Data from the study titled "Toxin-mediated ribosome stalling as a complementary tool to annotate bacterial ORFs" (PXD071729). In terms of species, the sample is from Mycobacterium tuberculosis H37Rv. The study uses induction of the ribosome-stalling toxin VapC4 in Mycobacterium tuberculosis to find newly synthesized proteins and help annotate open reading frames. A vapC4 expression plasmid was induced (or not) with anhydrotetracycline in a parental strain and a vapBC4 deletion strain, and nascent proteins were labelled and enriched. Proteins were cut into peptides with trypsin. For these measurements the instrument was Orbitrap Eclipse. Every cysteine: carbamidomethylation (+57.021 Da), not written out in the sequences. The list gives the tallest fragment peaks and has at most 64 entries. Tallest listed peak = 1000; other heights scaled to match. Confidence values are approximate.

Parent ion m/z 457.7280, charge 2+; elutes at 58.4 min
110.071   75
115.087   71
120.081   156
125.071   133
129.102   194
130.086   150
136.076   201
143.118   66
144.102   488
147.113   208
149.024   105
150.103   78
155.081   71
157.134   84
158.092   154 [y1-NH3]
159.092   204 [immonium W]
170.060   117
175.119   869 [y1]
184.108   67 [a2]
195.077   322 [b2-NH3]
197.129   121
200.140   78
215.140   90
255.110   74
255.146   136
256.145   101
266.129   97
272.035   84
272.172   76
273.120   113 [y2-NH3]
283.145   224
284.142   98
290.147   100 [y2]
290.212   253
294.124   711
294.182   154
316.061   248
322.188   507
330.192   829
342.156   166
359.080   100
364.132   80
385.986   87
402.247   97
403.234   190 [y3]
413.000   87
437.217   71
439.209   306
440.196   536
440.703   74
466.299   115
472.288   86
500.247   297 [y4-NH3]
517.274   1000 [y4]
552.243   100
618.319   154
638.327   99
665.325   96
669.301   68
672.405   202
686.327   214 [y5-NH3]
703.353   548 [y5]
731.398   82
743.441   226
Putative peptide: NPWNLDR
Estimated confidence: very strong
Modifications: none
Molecular formula: C40H59N13O12
Error: +0.9 ppm
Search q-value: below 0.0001